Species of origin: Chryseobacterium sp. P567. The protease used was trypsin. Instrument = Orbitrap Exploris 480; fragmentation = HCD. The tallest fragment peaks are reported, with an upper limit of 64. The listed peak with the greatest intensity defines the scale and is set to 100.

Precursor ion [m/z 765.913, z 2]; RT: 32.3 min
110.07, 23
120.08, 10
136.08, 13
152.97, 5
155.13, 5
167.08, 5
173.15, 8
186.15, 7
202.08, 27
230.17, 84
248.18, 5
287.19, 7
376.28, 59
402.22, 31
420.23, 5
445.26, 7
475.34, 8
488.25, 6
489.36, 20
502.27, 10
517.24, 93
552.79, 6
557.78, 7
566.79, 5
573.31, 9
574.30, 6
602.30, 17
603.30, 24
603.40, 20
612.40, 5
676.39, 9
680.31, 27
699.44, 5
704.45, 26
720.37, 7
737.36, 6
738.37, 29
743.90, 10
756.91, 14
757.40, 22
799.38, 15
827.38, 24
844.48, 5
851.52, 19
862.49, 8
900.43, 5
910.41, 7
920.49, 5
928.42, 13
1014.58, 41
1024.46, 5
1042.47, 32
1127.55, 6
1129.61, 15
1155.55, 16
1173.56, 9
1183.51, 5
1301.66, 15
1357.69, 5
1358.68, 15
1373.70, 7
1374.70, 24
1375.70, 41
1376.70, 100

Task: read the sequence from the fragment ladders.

Charge 2+ and m/z 765.913 put the neutral mass of the precursor at 1529.811 Da.

y-ion ladder, read starting at the C-terminus, from H2O plus a proton (19.018):
y1 376.28: +357.26 = K(+229.16)
y2 489.36: +113.08 = L/I
y3 603.40: +114.04 = N
y4 704.45: +101.05 = T
y5 851.52: +147.07 = F
y6 1014.58: +163.06 = Y
y7 1129.61: +115.03 = D
From the end of the y ladder to the whole peptide (MH+): 401.21 = a gap that fits D + G, after taking off the terminal +229.16 (order open)

The b ladder begins at 1.007 (a proton) and is read from the N-terminus:
b1 287.19: +286.18 = G with the terminal +229.16
b2 402.22: +115.03 = D
b3 517.24: +115.02 = D
b4 680.31: +163.07 = Y
b5 827.38: +147.07 = F
b6 928.42: +101.04 = T
b7 1042.47: +114.05 = N
b8 1155.55: +113.08 = L/I
Step from the last b ion to MH+ less water: 357.26 = K(+229.16)

The peptide [+229.1629]-GDDYFTNLK[+229.1629] is the match, with a theoretical mass of 1529.813 Da. Note that the steps do not separate L from I.

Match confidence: 0.99
Explained peaks: 120.08 = Imm-F; 136.08 = Imm-Y; 230.17 = tag ion; 287.19 = b1; 376.28 = y1; 402.22 = b2; 489.36 = y2; 517.24 = b3; 603.40 = y3; 680.31 = b4; 704.45 = y4; 756.91 = p-18^2; 757.40 = p-17^2; 799.38 = a5; 827.38 = b5; 851.52 = y5; 900.43 = a6; 910.41 = b6-18; 928.42 = b6; 1014.58 = y6; 1024.46 = b7-18; 1042.47 = b7; 1127.55 = a8; 1129.61 = y7; 1155.55 = b8